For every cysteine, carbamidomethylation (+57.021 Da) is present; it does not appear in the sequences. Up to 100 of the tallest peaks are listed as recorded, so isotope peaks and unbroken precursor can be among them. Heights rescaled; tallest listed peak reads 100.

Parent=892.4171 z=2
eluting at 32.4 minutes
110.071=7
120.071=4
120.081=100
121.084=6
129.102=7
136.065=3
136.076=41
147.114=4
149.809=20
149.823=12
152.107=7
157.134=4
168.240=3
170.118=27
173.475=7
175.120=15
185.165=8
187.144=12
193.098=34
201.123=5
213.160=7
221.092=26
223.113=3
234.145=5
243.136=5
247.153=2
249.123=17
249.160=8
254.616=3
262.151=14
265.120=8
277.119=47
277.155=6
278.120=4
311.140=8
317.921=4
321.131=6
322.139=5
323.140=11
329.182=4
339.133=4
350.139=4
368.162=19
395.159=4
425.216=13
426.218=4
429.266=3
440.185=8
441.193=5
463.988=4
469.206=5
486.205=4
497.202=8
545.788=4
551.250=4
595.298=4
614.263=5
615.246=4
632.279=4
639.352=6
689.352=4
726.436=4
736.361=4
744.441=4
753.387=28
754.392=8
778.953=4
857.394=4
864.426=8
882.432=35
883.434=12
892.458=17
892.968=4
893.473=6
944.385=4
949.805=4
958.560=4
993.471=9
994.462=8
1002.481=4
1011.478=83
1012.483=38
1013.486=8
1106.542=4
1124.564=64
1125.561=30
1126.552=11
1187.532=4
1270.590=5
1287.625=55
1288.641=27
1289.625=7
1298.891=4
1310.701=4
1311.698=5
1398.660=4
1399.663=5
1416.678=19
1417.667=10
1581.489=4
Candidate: GYFEYIEENK[hydroxyisobutyryl]YSR [90%]
Elemental formula: C82H114N18O27; Calculated mass: 1782.8101 Da; Precursor error: +5.4 ppm; Intensity explained: 69%; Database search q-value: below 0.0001; Precursor neutral mass: 1782.820 Da; Order not fixed by the main ion series: G1-Y2
Assigned peaks: immonium F (120.08), immonium F isotope (121.08), immonium Y (136.08), y1 (175.12), a2 (193.10), b2 (221.09), IE internal (243.14), FE-CO internal (249.12), YI-CO internal (249.16), y2 (262.15), FE internal (277.12), YI internal (277.16), FE internal isotope (278.12), YF internal (311.14), NK[hydroxyisobutyryl] internal (329.18), b3 (368.16), y3 (425.22), y3 isotope (426.22), YFE internal (440.19), YFE internal isotope (441.19), a4 (469.21), b4 (497.20), y4 (639.35), y5-NH3 (736.36), y5 (753.39), y5 isotope (754.39), y6-H2O (864.43), y6 (882.43), y6 isotope (883.43), y7-H2O (993.47), y7-NH3 (994.46), y7 (1011.48), y7 isotope (1012.48), y7 2nd isotope (1013.49), y8-H2O (1106.54), y8 (1124.56), y8 isotope (1125.56), y9-NH3 (1270.59), y9 (1287.63), y10-H2O (1398.66), y10-NH3 (1399.66), y10 (1416.68)

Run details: Source organism: Mus musculus. Enzymatic digestion was performed using trypsin. Instrument = Q Exactive Plus; fragmentation = HCD.